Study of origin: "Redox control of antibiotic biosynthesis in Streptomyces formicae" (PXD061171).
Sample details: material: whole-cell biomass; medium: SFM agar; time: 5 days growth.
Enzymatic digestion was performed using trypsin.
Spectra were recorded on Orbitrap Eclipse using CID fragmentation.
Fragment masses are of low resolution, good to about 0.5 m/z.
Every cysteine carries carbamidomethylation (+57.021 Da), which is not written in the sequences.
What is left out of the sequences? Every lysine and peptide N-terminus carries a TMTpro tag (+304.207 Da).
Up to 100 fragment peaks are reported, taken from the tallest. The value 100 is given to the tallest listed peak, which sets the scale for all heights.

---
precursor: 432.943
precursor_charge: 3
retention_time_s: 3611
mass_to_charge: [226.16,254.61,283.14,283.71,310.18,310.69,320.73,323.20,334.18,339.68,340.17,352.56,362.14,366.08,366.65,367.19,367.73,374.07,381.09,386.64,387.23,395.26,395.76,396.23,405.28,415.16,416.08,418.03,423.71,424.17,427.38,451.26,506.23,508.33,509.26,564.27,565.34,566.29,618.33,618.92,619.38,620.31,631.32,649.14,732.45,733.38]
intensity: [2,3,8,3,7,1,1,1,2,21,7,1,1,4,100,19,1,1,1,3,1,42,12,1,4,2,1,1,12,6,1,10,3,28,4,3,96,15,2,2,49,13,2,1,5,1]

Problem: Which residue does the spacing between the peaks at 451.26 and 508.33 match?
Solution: That is a gap of 57.07, so it matches glycine (G) (residue mass 57.02).

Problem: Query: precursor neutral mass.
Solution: The expression (m/z − 1.00728) × 3 evaluates to 1295.807 Da.

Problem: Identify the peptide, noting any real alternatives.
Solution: SNILGGK
Assignment confidence: confident
Not ruled out: none

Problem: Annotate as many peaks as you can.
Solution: 451.26 (y1), 508.33 (y2), 254.61 (y2(2+)), 565.34 (y3), 283.14 (y3(2+)), 339.68 (y4(2+)), 506.23 (b2), 619.38 (b3), 732.45 (b4), 366.65 (b4(2+)), 395.26 (b5(2+)), 423.71 (b6(2+)), 509.26 (y2 iso1), 566.29 (y3 iso1), 620.31 (b3 iso1), 733.38 (b4 iso1)

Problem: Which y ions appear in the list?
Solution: y1, y2, y3 and y4.